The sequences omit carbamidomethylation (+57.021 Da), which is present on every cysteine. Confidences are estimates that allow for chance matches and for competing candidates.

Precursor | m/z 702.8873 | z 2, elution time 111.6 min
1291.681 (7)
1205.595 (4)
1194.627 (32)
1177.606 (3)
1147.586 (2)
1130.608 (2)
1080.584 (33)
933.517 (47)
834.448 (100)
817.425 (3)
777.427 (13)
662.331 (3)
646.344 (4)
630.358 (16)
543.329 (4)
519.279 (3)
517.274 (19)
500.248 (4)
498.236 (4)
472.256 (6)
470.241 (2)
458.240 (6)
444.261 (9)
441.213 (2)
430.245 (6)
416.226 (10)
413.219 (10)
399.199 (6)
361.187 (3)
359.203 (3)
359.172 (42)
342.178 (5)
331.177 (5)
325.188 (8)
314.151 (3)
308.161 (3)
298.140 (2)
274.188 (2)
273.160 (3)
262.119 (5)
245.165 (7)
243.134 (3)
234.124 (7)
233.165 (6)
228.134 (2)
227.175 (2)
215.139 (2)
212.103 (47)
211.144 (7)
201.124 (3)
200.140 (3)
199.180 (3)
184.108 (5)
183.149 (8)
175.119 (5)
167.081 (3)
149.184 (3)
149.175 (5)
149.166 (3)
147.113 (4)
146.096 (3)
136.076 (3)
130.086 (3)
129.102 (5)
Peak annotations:
175.119 → y1
183.149 → a2
184.108 → internal PN-CO
211.144 → b2
212.103 → internal PN
215.139 → internal IT
234.124 → internal NF-CO
262.119 → internal NF
308.161 → b3-NH3
325.188 → b3
342.178 → y3-NH3
359.172 → internal PNF
359.203 → y3
361.187 → internal NFV
399.199 → y4-NH3
416.226 → y4
444.261 → a4
458.240 → internal PNFV
472.256 → b4
500.248 → y5-NH3
517.274 → y5
630.358 → y6
646.344 → y12²⁺
662.331 → internal PNFVGF
777.427 → y7
817.425 → y8-NH3
834.448 → y8
933.517 → y9
1080.584 → y10
1177.606 → y11-NH3
1194.627 → y11
1291.681 → y12
Candidates, best first:
1) IPNFVGFITGPSR (confidence 99%)
Mods: none | Molecular formula: C66H101N17O17 | Calculated monoisotopic mass: 1403.7561 Da | Error: +2.8 ppm | Organism: Fusobacterium nucleatum

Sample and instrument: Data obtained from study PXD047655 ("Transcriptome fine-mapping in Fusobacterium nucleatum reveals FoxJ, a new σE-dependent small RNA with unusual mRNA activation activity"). This sample is of Fusobacterium nucleatum subsp. nucleatum ATCC 23726 origin. Conditions of this sample: strain: ATCC 23726; material: cells; genome: NZ_CP028109.1. Digestion protease: trypsin. Fragmentation: HCD; instrument: Orbitrap Fusion.